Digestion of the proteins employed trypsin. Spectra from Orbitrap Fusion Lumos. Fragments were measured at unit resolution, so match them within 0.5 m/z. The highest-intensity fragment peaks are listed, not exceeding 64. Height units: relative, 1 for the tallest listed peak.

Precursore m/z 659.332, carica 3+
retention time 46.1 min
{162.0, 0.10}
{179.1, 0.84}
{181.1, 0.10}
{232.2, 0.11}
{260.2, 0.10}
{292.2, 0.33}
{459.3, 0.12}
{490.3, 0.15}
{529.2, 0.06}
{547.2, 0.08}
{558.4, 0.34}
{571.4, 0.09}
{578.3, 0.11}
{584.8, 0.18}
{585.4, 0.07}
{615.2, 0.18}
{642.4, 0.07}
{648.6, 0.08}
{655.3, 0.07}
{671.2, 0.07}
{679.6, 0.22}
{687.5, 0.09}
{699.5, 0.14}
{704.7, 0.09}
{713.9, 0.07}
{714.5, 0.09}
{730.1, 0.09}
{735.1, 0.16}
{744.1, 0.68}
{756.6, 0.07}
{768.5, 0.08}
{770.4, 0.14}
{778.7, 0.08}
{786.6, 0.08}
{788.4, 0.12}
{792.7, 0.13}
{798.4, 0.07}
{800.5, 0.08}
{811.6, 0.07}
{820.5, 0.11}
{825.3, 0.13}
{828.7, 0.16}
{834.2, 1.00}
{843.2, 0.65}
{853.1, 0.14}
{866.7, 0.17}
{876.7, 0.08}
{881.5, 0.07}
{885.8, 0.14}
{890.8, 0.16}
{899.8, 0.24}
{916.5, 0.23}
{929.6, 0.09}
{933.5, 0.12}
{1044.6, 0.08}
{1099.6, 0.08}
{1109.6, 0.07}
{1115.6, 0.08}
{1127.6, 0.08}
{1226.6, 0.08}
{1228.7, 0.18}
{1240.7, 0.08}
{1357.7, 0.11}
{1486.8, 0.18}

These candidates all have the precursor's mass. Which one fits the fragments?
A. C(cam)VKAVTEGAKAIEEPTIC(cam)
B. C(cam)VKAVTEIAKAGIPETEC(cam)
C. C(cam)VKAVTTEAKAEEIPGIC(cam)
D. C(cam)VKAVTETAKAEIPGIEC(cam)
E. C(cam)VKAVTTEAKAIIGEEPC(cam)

A, that is, C(cam)VKAVTEGAKAIEEPTIC(cam). Matched b and y ions by option: 19 for A, 10 for B, 7 for C, 7 for D and 7 for E.

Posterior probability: 99%
Peak identities: [(834.2, "b16-H2O(2+)"), (179.1, "y1"), (744.1, "b14(2+)"), (843.2, "b16(2+)"), (558.4, "b11(2+) or b5"), (292.2, "y2"), (899.8, "b17(2+) or y17-H2O(2+)"), (916.5, "b9"), (679.6, "b13(2+)"), (1486.8, "b14"), (1228.7, "b12"), (615.2, "b12(2+)"), (735.1, "b14-H2O(2+)"), (890.8, "b17-H2O(2+)"), (490.3, "y4"), (770.4, "b7-H2O"), (792.7, "b15(2+)"), (788.4, "b7"), (459.3, "b4"), (1357.7, "b13"), (232.2, "a2"), (260.2, "b2"), (1044.6, "b10"), (1115.6, "b11"), (642.4, "b6-NH3")]